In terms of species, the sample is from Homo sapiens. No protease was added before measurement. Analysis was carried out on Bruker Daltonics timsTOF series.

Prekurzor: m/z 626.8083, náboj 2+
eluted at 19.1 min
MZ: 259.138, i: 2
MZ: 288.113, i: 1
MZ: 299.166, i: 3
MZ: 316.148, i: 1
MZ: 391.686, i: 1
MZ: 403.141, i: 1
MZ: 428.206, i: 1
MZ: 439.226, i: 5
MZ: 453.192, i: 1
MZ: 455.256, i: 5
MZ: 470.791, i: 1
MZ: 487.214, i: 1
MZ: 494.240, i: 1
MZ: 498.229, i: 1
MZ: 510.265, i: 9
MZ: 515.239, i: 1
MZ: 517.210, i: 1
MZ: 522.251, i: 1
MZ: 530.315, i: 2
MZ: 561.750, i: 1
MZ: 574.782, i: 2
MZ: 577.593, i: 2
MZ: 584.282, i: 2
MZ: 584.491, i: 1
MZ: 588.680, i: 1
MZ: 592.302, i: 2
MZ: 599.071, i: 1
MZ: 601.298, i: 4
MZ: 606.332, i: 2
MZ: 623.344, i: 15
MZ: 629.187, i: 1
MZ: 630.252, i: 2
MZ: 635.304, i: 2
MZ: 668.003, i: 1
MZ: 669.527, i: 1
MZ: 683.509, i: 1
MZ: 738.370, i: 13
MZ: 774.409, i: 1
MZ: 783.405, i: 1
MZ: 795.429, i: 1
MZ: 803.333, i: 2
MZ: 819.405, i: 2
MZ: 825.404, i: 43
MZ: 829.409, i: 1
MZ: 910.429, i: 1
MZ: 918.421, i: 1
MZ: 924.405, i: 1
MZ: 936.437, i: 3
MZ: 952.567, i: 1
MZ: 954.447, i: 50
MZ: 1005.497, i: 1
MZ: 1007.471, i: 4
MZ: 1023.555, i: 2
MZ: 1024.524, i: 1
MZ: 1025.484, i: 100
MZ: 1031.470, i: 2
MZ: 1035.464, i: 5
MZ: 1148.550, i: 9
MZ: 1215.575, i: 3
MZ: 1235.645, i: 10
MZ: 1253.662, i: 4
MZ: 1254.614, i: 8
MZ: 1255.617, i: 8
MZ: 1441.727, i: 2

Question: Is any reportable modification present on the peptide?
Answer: No modifications to list.

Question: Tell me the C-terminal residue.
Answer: The residue is arginine (R).

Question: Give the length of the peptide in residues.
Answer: Length: 11 residues.

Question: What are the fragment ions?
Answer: y2-NH3 259.138, int. AES 288.113, b3 299.166, int. SDL 316.148, int. AESD 403.141, b4 428.206, y3 439.226, b5-NH3 498.229, y4 510.265, b5 515.239, y5-NH3 606.332, y5 623.344, b6 630.252, y6 738.370, y7 825.404, y8-H2O 936.437, y8 954.447, y9-H2O 1007.471, y9 1025.484

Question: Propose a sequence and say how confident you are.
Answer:
1. NLAESDLAYTR (99%)

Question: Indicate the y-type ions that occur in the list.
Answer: y3, y4, y5, y6, y7, y8 and y9.